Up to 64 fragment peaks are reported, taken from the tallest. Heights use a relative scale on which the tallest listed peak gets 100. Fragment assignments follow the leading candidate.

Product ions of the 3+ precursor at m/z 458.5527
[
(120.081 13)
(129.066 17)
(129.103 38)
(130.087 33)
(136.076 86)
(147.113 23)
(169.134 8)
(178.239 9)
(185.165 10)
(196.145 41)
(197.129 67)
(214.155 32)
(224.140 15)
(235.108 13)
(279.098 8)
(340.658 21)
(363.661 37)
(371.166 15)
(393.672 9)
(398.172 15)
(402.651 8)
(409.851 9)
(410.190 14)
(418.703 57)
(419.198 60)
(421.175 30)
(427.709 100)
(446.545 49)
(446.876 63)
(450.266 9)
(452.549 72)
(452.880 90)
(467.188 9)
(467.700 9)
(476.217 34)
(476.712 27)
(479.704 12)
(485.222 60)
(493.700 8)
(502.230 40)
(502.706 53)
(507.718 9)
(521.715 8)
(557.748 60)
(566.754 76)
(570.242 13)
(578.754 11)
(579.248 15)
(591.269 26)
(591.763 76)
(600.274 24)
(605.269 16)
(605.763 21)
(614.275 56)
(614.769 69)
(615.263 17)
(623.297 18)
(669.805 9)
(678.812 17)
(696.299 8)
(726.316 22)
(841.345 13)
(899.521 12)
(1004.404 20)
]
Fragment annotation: nothing assigned
Proposed peptide: unknown
Observed mass: 1372.636 Da

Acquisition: Derived from Moorella thermoacetica ATCC 39073. Recorded for this sample: strain: ATCC 39073. Protease: trypsin. Spectra from Orbitrap Fusion Lumos, fragmentation method HCD.